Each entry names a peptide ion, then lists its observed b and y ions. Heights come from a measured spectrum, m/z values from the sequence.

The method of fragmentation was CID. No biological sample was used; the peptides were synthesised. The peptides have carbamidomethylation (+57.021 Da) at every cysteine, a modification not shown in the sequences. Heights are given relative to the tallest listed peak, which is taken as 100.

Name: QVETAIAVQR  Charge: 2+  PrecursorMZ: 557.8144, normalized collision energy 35
175.119	6	y1+
228.134	8	b2+
303.178	20	y2+
357.177	6	b3+
402.246	37	y3+
444.251	6	y8++
458.225	4	b4+
473.283	100	y4+
493.785	45	y9++
529.262	18	b5+
586.367	57	y5+
642.346	8	b6+
657.404	22	y6+
713.383	4	b7+
758.452	20	y7+
812.451	4	b8+
887.495	37	y8+
940.510	4	b9+

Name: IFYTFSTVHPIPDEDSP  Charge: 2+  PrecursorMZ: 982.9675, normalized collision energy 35
525.271	3	b4+
562.199	3	y5+
597.303	2	b10++
653.845	4	b11++
659.252	55	y6+
672.339	9	b5+
702.372	4	b12++
720.836	2	y13++
759.371	10	b6+
772.336	2	y7+
824.406	8	b14++
852.891	7	y15++
869.389	27	y8+
881.920	14	b15++
925.436	96	b16++
926.425	14	y16++
959.487	15	b8+
1006.448	16	y9+
1096.546	17	b9+
1105.516	5	y10+
1193.599	2	b10+
1206.564	18	y11+
1293.596	18	y12+
1306.683	100	b11+
1403.736	2	b12+
1440.664	6	y13+
1518.763	5	b13+
1541.712	6	y14+
1647.805	4	b14+
1762.832	6	b15+
1849.864	9	b16+

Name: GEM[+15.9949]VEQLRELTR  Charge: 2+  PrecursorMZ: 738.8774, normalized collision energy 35
276.167	7	y2+
334.107	8	b3+
389.251	35	y3+
433.175	3	b4+
458.272	58	y7++
480.234	7	b8++
518.293	23	y4+
522.793	5	y8++
544.756	7	b9++
562.218	5	b5+
572.328	12	y9++
601.298	3	b10++
645.845	100	y10++
651.822	8	b11++
674.394	32	y5+
690.276	27	b6+
710.367	17	y11++
787.478	2	y6+
803.360	7	b7+
915.537	7	y7+
959.461	10	b8+
1044.580	2	y8+
1088.504	22	b9+
1201.588	8	b10+
1302.636	20	b11+

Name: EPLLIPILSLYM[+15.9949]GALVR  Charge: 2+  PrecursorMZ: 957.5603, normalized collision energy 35
340.187	2	b3+
387.271	4	y3+
453.271	7	b4+
515.330	5	y5+
566.355	15	b5+
662.365	4	y6+
663.408	2	b6+
674.886	4	y12++
731.429	6	y13++
776.492	2	b7+
825.429	11	y7+
844.513	3	y15++
889.576	5	b8+
893.039	2	y16++
938.513	4	y8+
976.608	1	b9+
1025.545	16	y9+
1089.692	2	b10+
1138.629	7	y10+
1251.713	2	y11+
1252.755	2	b11+
1348.766	100	y12+
1399.791	2	b12+
1461.850	6	y13+
1527.849	4	b14+
1640.933	1	b15+
1740.002	3	b16+

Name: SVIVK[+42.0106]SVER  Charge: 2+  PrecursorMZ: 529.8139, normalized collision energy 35
175.119	4	y1+
187.108	9	b2+
300.192	17	b3+
304.162	14	y2+
380.222	6	y6++
399.260	14	b4+
403.230	5	y3+
436.764	100	y7++
490.262	30	y4+
569.366	15	b5+
656.398	3	b6+
660.367	35	y5+
755.466	3	b7+
759.436	35	y6+
872.520	31	y7+
884.509	5	b8+

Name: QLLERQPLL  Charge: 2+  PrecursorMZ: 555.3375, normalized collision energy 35
242.150	13	b2+
245.186	4	y2+
342.239	43	y3+
355.234	15	b3+
433.248	15	b7++
434.766	9	y7++
470.297	11	y4+
484.277	4	b4+
489.790	100	b8++
491.308	2	y8++
626.398	28	y5+
640.378	6	b5+
755.441	28	y6+
768.436	32	b6+
868.525	36	y7+